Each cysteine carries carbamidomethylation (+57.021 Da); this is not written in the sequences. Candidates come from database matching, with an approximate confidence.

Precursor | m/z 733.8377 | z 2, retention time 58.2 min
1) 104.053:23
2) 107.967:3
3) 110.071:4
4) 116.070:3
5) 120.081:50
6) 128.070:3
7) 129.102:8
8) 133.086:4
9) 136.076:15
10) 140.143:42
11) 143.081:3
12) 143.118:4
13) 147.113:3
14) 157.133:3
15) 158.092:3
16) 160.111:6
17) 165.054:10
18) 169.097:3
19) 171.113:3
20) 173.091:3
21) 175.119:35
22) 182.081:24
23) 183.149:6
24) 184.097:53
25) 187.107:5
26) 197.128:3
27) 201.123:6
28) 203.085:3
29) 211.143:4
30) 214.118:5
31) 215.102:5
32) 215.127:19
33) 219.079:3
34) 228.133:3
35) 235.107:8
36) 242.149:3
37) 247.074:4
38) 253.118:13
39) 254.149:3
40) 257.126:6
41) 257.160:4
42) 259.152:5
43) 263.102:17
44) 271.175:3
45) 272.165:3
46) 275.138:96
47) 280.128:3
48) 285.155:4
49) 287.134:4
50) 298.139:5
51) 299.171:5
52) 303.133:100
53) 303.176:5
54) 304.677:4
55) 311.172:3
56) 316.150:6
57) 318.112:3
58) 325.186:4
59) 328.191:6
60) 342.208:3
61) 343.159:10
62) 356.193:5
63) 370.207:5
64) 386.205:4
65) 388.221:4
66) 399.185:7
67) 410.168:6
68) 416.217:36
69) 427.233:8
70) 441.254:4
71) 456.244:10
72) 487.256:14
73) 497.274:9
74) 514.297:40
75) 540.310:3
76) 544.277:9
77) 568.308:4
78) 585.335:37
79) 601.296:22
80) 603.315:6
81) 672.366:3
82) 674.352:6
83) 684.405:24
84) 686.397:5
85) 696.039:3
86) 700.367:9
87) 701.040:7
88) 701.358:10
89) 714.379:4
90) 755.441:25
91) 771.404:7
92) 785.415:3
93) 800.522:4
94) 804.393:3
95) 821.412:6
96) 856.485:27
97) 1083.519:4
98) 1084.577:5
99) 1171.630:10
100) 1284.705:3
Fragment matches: 182.081: y1; 253.118: y2; 343.159: b2; 456.244: b3; 603.315: b4; 674.352: b5; 821.412: b6; 1083.519: b8; 235.107: y2-H2O; 804.393: b6-NH3; 201.123: a1; 104.053: M immonium; 120.081: F immonium; 136.076: Y immonium
Proposed sequence: K[Succinyl]NLFAFFDMAY
Chance of being right: 75%
Measured neutral mass: 1465.661 Da

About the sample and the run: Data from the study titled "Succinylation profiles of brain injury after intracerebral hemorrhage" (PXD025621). The sample was sourced from Mus musculus. Brain tissue lysed in urea buffer with nicotinamide and trichostatin A, trypsin-digested, succinyllysine peptides enriched with antibody beads, C18 ZipTip desalting; EASY-nLC 1200 reverse-phase gradient, Q Exactive HF(-X) data-dependent HCD, label-free quantification. Sample conditions: strain: C57BL/6; material: brain tissue; treatment: sham (saline injection); time: 3 days after surgery; extract: succinyllysine-enriched peptides. Protein digestion was performed with trypsin. For these measurements the instrument was Q Exactive HF and fragmentation was done by HCD.